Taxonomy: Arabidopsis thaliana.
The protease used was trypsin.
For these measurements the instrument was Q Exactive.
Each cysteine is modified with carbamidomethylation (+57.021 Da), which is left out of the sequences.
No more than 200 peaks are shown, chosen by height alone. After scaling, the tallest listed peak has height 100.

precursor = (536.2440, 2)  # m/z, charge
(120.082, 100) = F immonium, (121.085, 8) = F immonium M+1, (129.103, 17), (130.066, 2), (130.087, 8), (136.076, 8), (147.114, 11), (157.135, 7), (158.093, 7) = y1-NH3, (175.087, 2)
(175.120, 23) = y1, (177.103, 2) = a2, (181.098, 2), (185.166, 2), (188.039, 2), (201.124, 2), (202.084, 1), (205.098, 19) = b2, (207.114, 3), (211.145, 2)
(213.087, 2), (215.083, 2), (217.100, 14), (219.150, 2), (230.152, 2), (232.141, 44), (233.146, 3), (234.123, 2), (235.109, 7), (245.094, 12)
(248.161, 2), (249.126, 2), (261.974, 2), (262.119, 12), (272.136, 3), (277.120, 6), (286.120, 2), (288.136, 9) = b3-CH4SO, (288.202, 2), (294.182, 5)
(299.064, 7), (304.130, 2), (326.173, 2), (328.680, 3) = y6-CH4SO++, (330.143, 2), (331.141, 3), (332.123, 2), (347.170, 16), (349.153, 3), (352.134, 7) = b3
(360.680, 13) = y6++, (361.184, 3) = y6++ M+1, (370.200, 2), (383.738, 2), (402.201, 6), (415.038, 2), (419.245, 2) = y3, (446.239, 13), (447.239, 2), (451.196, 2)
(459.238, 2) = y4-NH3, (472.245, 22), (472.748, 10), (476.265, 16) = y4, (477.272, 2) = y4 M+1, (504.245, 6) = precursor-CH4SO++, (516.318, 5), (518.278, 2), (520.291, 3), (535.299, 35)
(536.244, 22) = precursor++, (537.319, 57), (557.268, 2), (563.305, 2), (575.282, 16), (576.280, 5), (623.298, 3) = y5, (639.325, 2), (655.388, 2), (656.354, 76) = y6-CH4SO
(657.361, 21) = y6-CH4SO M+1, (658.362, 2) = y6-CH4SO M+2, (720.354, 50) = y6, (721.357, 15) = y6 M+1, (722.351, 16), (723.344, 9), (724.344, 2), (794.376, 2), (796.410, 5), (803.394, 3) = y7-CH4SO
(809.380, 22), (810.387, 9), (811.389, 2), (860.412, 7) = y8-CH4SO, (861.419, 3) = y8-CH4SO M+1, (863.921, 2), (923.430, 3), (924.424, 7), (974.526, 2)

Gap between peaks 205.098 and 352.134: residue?
Between the peaks lies a gap of 147.036, matching methionine (M) with oxidation, for which the residue mass is 147.035.

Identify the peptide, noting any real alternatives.
FGM(+15.99)PM(+15.99)GPFR, probability 99%

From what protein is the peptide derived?
Peroxisomal fatty acid beta-oxidation multifunctional protein MFP2 (MFP2, Q9ZPI5), residues 529 to 537; it is shared, with other genes numbering 2.

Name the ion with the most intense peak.
m/z 120.082 is assigned as F immonium, that is, the immonium ion of phenylalanine.